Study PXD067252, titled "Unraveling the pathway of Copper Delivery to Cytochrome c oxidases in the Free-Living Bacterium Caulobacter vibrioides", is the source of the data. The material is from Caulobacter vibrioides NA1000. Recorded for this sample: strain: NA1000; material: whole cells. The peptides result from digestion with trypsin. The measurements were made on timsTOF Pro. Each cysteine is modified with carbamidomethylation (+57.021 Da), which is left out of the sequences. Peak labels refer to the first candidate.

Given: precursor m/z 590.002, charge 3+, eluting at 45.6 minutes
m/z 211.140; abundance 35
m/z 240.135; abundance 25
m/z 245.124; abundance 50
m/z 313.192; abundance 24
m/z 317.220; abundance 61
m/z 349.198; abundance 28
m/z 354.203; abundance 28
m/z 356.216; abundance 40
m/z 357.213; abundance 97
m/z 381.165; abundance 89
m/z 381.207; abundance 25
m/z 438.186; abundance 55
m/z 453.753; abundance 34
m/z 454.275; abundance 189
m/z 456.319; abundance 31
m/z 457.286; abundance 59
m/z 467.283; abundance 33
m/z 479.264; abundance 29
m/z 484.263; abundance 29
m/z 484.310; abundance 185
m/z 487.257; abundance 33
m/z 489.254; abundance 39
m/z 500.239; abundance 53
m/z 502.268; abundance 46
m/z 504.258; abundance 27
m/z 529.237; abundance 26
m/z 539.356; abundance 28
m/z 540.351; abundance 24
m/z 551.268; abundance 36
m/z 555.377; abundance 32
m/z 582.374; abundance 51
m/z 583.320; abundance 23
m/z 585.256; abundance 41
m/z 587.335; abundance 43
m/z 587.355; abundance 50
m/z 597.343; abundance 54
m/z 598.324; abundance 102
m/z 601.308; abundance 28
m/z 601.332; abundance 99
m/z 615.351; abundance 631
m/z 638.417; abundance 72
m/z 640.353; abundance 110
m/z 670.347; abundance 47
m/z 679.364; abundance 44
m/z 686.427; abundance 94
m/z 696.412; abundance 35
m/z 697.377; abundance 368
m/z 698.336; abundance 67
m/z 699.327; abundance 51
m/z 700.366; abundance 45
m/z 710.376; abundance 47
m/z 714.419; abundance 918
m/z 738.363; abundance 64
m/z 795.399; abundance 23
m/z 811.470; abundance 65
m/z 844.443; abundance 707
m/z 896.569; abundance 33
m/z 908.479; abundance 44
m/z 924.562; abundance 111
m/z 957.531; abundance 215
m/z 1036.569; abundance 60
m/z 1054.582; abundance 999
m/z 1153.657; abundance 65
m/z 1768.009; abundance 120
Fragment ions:
* 317.220 = y3
* 454.275 = y4
* 640.353 = y5
* 697.377 = y6
* 844.443 = y7
* 957.531 = y8
* 479.264 = y8(2+)
* 1054.582 = y9
* 1153.657 = y10
* 484.310 = b4
* 615.351 = b5
* 714.419 = b6
* 811.470 = b7
* 924.562 = b8
* 240.135 = b2-H2O
* 354.203 = b3-NH3
* 467.283 = b4-NH3
* 597.343 = b5-H2O
* 598.324 = b5-NH3
* 696.412 = b6-H2O
* 456.319 = a4
* 587.355 = a5
* 686.427 = a6
* 356.216 = int(ELL)
* 381.165 = int(GWH)
* 438.186 = int(GWHG)
* 457.286 = int(LLMV)
* 487.257 = int(ELLM)
* 504.258 = int(LFGW)
* 601.308 = int(PLFGW)
Peptide: KELLMVPLFGWHGLK
Posterior probability: 99%
Modifications: none | Elemental formula: C86H134N20O18S | Bonds covered: 9 of 14 | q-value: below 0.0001